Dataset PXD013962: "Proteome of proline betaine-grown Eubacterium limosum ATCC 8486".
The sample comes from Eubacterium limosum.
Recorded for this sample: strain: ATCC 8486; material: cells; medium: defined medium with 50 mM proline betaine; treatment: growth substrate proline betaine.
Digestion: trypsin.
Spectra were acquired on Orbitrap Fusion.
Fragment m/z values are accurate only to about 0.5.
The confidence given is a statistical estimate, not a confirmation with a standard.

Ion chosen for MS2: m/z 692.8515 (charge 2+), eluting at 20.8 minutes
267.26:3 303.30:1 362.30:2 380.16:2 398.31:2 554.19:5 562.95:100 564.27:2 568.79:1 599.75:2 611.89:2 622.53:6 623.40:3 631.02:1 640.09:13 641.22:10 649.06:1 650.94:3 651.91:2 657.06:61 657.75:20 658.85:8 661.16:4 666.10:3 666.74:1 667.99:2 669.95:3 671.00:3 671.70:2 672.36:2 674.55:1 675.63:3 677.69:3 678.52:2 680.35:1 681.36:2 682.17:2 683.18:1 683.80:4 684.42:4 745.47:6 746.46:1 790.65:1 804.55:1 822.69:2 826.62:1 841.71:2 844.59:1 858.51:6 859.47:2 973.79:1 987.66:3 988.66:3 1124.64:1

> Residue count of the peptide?
Its length is 12 residues.

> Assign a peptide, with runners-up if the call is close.
YPHELSGGQLQR
Estimated confidence: 99%

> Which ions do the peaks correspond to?
745.47 y7, 858.51 y8, 987.66 y9, 562.95 y10(2+), 640.09 b5, 622.53 b5-H2O, 746.46 y7 iso1, 859.47 y8 iso1

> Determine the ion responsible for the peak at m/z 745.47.
At m/z 745.47: y7, corresponding to the last 7 residues (SGGQLQR), charge 1+.

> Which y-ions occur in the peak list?
y7, y8, y9 and y10.